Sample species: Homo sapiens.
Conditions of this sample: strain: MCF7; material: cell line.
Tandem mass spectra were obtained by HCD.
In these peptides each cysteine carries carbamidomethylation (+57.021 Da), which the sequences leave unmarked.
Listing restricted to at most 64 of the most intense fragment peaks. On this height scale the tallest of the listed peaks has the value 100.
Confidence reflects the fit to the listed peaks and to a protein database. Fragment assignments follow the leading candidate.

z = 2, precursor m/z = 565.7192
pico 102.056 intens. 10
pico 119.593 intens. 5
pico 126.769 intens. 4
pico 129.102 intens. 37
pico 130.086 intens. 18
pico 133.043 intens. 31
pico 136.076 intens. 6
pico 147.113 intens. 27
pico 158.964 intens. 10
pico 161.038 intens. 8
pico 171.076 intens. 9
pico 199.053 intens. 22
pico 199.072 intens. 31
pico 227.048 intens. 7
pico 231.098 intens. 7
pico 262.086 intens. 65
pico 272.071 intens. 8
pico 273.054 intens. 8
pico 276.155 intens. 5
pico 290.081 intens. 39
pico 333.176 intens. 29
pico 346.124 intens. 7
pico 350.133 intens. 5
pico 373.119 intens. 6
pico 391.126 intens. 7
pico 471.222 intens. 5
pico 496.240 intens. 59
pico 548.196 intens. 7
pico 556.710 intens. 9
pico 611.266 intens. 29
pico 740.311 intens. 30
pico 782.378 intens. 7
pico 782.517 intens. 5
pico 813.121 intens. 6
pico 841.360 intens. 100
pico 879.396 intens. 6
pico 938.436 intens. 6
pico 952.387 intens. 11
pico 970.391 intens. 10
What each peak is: y1 = 147.113, y2 = 276.155, y3 = 333.176, y4 = 496.240, y5 = 611.266, y6 = 740.311, y7 = 841.360, y8 = 970.391, b2 = 290.081, b3 = 391.126, y1-H2O = 129.102, y1-NH3 = 130.086, y8-H2O = 952.387, b2-H2O = 272.071, b3-H2O = 373.119, a1 = 133.043, a2 = 262.086, precursor-H2O^2 = 556.710, internal-ET = 231.098, internal-TED = 346.124, internal-YGE = 350.133, imm E = 102.056, imm Y = 136.076
Candidates, best first:
1. CETEDYGEK (confidence 99%)
Mods: only the fixed ones; Precursor mass error: +0.4 ppm; Matched intensity: 79%; Source protein: Heterogeneous nuclear ribonucleoprotein U (HNRNPU, Q00839); Location: 391-399; Order not fixed by the main ion series: none